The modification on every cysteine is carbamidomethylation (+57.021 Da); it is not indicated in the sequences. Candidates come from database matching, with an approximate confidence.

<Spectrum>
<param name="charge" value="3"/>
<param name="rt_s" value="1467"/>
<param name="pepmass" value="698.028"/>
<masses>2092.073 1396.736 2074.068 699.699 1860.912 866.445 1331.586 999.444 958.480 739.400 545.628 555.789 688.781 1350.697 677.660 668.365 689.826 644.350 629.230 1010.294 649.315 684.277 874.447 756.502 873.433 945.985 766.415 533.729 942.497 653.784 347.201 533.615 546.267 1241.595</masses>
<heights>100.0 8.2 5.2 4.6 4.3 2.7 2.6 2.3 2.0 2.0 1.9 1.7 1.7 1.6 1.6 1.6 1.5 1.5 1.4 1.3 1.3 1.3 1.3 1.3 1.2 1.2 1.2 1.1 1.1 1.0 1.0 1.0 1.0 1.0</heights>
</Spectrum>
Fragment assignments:
* 347.201 = y3
* 739.400 = y13++
* 873.433 = b15++
* 942.497 = y8-NH3
* 866.445 = y15-NH3++
* 1860.912 = y16-NH3
* 2092.073 = precursor
Peptide candidates: {"LTEDRFVSQGELVRDTAR": "tentative"}
Observed mass: 2091.062 Da

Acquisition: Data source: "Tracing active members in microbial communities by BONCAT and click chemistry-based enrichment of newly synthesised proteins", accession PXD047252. Species in the dataset: Saccharomyces cerevisiae and Escherichia coli str. K-12 substr. W3110. Recorded for this sample: extract: newly synthesised protein eluate (amino acid-blocked streptavidin beads). Digestion was done with trypsin. Instrument: Bruker Daltonics timsTOF series.